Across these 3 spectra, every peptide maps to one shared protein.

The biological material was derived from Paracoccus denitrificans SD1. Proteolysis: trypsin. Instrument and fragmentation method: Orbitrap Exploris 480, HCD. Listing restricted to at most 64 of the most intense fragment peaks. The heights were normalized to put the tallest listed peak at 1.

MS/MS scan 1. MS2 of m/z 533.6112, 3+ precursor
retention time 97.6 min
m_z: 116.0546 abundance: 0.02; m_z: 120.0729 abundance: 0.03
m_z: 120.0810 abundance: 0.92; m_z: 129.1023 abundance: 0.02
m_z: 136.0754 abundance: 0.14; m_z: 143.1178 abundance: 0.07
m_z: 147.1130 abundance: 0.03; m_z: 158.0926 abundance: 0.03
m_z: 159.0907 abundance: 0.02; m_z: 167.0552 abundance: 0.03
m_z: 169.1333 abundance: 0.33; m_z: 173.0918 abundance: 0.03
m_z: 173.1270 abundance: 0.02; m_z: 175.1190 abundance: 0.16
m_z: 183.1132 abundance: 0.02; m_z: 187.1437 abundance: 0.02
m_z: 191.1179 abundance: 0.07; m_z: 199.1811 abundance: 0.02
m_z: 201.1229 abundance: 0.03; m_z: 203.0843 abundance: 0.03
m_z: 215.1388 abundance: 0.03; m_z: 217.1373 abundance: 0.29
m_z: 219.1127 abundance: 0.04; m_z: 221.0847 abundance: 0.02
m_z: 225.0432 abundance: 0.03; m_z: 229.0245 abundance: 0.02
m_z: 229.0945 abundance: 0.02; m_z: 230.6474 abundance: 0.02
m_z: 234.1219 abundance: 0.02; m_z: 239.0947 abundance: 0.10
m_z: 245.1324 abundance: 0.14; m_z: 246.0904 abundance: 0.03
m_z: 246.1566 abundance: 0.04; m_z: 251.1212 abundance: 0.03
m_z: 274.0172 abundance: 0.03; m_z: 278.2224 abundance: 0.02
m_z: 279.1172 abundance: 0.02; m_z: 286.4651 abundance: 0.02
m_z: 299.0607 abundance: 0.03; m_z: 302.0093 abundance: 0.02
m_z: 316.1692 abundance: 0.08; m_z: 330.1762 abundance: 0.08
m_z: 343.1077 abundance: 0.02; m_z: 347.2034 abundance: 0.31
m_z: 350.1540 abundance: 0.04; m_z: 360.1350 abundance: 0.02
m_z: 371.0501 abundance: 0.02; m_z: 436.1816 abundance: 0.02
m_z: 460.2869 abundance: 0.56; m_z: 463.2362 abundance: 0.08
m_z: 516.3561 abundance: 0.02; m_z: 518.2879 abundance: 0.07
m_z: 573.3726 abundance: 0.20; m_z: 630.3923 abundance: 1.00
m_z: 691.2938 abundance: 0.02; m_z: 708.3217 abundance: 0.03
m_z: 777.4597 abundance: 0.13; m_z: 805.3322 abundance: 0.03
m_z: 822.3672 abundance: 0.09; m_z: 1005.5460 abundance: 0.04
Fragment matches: {"120.0810": "F immonium", "158.0926": "y1-NH3", "173.0918": "internal-TA", "175.1190": "y1", "187.1437": "internal-IT-CO", "191.1179": "internal-AF-CO", "203.0843": "internal-MA", "215.1388": "internal-IT", "217.1373": "a2", "219.1127": "internal-AF", "229.0945": "internal-NN", "230.6474": "y4²⁺", "245.1324": "b2", "246.0904": "internal-MN", "246.1566": "y2", "251.1212": "internal-FM-CO", "279.1172": "internal-FM", "316.1692": "b3", "330.1762": "y3-NH3", "347.2034": "y3", "350.1540": "internal-MAF", "360.1350": "internal-MNN", "460.2869": "y4", "463.2362": "b4", "573.3726": "y5", "630.3923": "y6", "691.2938": "b6-NH3", "708.3217": "b6", "777.4597": "y7", "805.3322": "b7-NH3", "822.3672": "b7", "1005.5460": "y9"}
Peptide candidates: {"LMAFMNNFGLITAR": 0.99}

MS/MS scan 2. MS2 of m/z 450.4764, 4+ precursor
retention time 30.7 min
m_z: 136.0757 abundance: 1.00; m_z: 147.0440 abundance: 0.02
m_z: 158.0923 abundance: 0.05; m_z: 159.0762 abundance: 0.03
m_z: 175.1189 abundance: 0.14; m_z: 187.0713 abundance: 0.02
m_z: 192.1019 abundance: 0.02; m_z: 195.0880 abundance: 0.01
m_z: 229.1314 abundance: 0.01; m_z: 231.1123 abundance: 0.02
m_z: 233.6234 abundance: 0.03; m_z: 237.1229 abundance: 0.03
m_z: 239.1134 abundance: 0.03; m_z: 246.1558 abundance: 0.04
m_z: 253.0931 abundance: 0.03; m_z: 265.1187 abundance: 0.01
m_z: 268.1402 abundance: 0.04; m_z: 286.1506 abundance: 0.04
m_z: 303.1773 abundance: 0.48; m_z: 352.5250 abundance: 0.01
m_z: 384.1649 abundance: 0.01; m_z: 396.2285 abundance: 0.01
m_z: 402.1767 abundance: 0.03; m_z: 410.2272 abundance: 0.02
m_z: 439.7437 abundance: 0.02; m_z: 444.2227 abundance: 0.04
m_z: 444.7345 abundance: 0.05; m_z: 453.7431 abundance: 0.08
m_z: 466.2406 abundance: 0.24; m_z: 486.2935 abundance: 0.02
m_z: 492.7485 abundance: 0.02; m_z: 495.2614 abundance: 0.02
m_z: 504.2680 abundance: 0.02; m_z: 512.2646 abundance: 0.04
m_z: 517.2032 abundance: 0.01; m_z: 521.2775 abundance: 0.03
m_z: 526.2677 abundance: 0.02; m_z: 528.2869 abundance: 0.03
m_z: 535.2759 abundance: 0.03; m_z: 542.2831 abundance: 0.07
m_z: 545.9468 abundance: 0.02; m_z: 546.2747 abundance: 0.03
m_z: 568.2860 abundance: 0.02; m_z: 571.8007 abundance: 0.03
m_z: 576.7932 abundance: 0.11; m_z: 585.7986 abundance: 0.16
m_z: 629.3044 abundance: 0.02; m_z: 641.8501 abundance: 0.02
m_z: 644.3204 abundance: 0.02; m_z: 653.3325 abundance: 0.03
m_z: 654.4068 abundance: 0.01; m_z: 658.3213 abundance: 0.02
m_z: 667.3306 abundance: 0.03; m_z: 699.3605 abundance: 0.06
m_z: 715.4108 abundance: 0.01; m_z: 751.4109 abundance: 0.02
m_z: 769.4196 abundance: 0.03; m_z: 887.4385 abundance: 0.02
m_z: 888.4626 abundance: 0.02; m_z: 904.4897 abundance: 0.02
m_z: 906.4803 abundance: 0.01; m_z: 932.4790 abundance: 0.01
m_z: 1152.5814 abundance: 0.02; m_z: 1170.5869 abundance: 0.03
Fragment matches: {"136.0757": "Y immonium", "158.0923": "y1-NH3", "175.1189": "y1", "229.1314": "y2-NH3", "233.6234": "y4²⁺", "237.1229": "a2", "239.1134": "internal-TH", "246.1558": "y2", "253.0931": "internal-HD", "265.1187": "b2", "286.1506": "y3-NH3", "303.1773": "y3", "384.1649": "b3-H2O", "402.1767": "b3", "444.2227": "b7²⁺", "466.2406": "y4", "492.7485": "b8²⁺", "512.2646": "y13³⁺", "517.2032": "b4", "526.2677": "y9-NH3²⁺", "542.2831": "b9²⁺", "545.9468": "y14³⁺", "576.7932": "b10-H2O²⁺", "585.7986": "b10²⁺", "629.3044": "y5", "641.8501": "y11²⁺", "658.3213": "b11-H2O²⁺", "667.3306": "b11²⁺", "699.3605": "y12²⁺", "887.4385": "b7", "1152.5814": "b10-H2O", "1170.5869": "b10"}
Peptide candidates: {"YTHDTIRPVSYYGAR": 0.99}

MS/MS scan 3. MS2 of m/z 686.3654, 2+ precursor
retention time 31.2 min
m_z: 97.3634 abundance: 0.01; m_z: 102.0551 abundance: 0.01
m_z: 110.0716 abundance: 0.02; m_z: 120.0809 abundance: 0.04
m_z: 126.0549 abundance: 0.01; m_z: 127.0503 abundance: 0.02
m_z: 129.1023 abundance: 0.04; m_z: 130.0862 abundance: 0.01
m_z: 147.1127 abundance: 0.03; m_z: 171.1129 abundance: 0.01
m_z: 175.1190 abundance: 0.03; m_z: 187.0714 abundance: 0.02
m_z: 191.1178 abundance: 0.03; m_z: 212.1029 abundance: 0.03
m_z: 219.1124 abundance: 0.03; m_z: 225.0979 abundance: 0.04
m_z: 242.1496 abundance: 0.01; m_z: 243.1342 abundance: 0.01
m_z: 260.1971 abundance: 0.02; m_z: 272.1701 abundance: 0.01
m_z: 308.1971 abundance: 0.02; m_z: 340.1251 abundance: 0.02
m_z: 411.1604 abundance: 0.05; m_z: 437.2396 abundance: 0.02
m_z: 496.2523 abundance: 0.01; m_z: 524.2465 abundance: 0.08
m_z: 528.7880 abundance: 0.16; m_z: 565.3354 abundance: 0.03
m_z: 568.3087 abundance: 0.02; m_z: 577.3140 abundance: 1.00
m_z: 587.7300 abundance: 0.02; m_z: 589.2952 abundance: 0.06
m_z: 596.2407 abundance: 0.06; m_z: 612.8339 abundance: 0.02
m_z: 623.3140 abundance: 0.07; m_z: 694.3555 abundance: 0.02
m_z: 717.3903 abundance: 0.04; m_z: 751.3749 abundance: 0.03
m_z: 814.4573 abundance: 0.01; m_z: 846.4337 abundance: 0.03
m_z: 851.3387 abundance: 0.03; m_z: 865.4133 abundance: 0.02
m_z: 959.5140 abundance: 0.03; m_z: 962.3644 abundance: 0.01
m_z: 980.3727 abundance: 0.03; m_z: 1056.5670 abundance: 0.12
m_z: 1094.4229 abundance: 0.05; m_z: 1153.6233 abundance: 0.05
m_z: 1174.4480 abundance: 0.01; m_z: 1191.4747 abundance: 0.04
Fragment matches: {"102.0551": "E immonium", "120.0809": "F immonium", "175.1190": "y1", "191.1178": "a2", "219.1124": "b2", "243.1342": "internal-LE", "308.1971": "internal-PPL", "437.2396": "internal-PPLE", "528.7880": "y9²⁺", "565.3354": "internal-PPLEK", "568.3087": "y10-H2O²⁺", "577.3140": "y10²⁺", "589.2952": "y5", "612.8339": "y11²⁺", "717.3903": "y6", "846.4337": "y7", "959.5140": "y8", "1056.5670": "y9", "1153.6233": "y10"}
Peptide candidates: {"FAPPLEKPETSR": 0.99}

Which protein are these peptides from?
Aconitase (Pden_4567, A1BAT6).

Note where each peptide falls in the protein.
LMAFMNNFGLITAR (491-504), YTHDTIRPVSYYGAR (732-746), FAPPLEKPETSR (915-926).

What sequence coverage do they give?
Covered: 41 of 930 residues = 4%.